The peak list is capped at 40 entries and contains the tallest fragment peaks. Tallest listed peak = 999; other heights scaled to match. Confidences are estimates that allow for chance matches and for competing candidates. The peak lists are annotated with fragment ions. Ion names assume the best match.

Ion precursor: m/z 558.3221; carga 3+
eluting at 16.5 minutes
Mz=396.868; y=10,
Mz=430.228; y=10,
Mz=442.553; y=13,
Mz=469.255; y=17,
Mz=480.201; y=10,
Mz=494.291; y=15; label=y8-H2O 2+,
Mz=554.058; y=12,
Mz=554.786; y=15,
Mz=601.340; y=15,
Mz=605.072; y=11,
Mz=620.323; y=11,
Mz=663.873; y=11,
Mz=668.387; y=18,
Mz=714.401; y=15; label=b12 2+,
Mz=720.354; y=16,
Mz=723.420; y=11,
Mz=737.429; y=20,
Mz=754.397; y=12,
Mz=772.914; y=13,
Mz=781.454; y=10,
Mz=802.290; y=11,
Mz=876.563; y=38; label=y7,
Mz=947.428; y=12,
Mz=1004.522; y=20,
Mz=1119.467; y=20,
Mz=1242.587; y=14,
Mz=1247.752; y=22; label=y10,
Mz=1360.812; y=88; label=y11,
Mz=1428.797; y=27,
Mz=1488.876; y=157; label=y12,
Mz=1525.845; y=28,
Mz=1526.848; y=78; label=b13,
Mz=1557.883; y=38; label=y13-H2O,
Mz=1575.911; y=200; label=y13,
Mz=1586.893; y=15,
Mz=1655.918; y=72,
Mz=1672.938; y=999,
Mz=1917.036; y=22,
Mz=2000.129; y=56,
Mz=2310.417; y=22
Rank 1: PSQLLEEKRKAFVK (prob. 0.99)
Mods: none; Precursor error: -13.6 ppm; Matched intensity: 30%; Cleavages seen: 7 of 13; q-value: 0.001; Protein match: MAGUK p55 subfamily member 2 (Mpp2, D3ZAA9); Observed mass: 1671.944 Da

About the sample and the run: The sample material stems from Rattus norvegicus. The sample: material: striatal slice releasate; extract: C18 microbead capture. Enzyme field: none; sample not digested. Instrument of acquisition: timsTOF Pro 2.